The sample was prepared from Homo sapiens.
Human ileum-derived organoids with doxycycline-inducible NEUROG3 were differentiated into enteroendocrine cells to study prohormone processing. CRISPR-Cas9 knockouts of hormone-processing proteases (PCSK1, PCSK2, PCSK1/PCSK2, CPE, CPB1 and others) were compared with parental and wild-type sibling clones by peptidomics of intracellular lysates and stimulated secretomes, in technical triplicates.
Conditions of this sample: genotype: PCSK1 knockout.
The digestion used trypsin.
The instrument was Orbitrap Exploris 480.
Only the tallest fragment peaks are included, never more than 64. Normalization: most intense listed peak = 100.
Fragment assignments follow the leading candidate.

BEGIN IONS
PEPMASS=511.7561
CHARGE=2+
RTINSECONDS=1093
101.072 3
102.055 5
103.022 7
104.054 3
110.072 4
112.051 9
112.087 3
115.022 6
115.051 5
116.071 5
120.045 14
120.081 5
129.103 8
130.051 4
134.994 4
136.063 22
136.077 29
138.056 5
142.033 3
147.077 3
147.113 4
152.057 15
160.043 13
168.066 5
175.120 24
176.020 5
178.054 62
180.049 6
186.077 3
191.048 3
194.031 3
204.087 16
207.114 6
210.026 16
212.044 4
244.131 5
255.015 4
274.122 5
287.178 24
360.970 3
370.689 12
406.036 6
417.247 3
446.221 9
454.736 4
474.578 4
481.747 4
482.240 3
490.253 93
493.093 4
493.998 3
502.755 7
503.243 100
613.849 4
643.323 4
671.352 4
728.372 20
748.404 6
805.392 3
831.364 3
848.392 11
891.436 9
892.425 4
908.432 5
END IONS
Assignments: [(175.120, "y1"), (417.247, "y3"), (287.178, "y4(2+)"), (454.736, "y7(2+)"), (115.051, "b1"), (848.392, "b7"), (671.352, "y5-NH3"), (728.372, "y6-NH3"), (891.436, "y7-NH3"), (446.221, "y7-NH3(2+)"), (831.364, "b7-NH3"), (502.755, "prec-H2O(2+)"), (503.243, "prec-NH3(2+)"), (102.055, "E immonium"), (112.087, "R-NH3 immonium"), (136.077, "Y immonium")]
Proposed peptide: [Carbamyl]-AYGDRIER (strong)
Theoretical neutral mass: 1021.4941 Da
Matched intensity: 37%
Bonds covered: 4 of 7
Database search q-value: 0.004
Source protein: Endoplasmin (HSP90B1, P14625)
Protein positions: 734-741
Neutral mass: 1021.498 Da